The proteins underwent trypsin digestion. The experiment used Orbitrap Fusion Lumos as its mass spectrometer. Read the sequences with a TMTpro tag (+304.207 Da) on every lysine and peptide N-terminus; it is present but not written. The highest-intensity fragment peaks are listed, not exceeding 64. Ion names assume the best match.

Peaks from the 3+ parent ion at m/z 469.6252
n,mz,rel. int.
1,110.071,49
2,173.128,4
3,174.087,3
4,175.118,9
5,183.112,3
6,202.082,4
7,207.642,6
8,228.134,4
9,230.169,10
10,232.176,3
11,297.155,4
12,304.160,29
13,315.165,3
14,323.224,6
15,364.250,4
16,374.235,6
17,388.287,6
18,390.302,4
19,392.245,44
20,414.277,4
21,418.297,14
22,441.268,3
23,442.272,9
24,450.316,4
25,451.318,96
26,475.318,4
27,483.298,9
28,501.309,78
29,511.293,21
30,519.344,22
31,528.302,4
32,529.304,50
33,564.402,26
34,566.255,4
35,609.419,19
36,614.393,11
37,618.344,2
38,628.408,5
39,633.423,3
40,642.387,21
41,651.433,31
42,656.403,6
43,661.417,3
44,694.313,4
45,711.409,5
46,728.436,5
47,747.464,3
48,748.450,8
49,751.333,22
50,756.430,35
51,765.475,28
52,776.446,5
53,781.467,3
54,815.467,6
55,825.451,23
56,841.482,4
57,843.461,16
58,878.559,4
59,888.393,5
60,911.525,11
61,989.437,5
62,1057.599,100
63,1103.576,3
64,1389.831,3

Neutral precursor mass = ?
1405.854 Da, calculated as (m/z − 1.00728) × 3.

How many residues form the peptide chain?
7 residues long.

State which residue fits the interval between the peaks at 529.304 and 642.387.
The observed gap, 113.083, agrees with the residue mass of leucine or isoleucine (L/I), 113.084.

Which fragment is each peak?
imm H at 110.071 | internal NS-28 at 174.087 | internal NS at 202.082 | internal LN at 228.134 | internal LNS-18 at 297.155 | internal LNS at 315.165 | a1 at 364.250 | y4-18(2+) at 374.235 | b1 at 392.245 | y1 at 451.318 | a2 at 501.309 | b2-18 at 511.293 | b2 at 529.304 | y2 at 564.402 | a3 at 614.393 | y3-18 at 633.423 | b3 at 642.387 | y3 at 651.433 | a4 at 728.436 | y4-18 at 747.464 | y4-17 at 748.450 | b4 at 756.430 | y4 at 765.475 | a5 at 815.467 | b5-18 at 825.451 | b5 at 843.461 | y5 at 878.559

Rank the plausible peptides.
SHLNSIK
Assignment confidence: 99%